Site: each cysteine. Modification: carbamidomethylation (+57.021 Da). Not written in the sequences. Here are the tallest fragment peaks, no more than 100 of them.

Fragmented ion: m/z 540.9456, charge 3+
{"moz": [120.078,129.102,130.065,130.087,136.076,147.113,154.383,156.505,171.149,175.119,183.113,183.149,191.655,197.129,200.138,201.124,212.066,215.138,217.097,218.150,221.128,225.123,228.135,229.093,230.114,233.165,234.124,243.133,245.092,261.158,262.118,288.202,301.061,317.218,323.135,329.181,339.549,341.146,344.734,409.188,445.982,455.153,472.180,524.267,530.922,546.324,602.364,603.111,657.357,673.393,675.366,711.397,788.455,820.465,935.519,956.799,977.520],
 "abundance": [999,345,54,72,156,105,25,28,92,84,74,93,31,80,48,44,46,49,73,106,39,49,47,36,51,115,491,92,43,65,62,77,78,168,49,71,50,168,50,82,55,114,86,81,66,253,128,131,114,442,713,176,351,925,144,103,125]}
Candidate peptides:
1. NNDQLTFLETQVAK | firm
Monoisotopic mass: 1619.8155 Da
Intensity explained: 40%
Bonds covered: 9 of 13
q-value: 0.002
Source protein: High molecular weight rhoptry protein 2 (RhopH2, C0H571)
Protein's organism: Plasmodium falciparum
Measured neutral mass: 1619.815 Da
Assigned peaks: 129.102 [y1-H2O], 130.087 [y1-NH3], 147.113 [y1], 197.129 [internal LT-H2O], 200.138 [y2-H2O], 201.124 [y2-NH3], 212.066 [b2-NH3], 215.138 [internal LT], 218.150 [y2], 225.123 [internal LE-H2O], 228.135 [internal QV], 229.093 [b2], 230.114 [internal TQ], 233.165 [internal FL-CO], 243.133 [internal LE], 261.158 [internal FL], 317.218 [y3], 329.181 [y6-H2O++], 455.153 [b4-NH3], 472.180 [b4], 546.324 [y5], 657.357 [y6-H2O], 675.366 [y6], 788.455 [y7], 935.519 [y8]

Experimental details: The sample is from Plasmodium falciparum 3D7. Recorded for this sample: strain: 3D7; material: schizont-stage parasites (saponin-lysed infected erythrocytes); treatment: vehicle (DMSO); time: 11 hours labelling, 34 to 45 hours post-invasion; medium: RPMI 1640 with Albumax II; extract: YnMyr-labelled proteins, neutravidin enriched. Proteins were subjected to digestion with trypsin. Spectrometer: Q Exactive.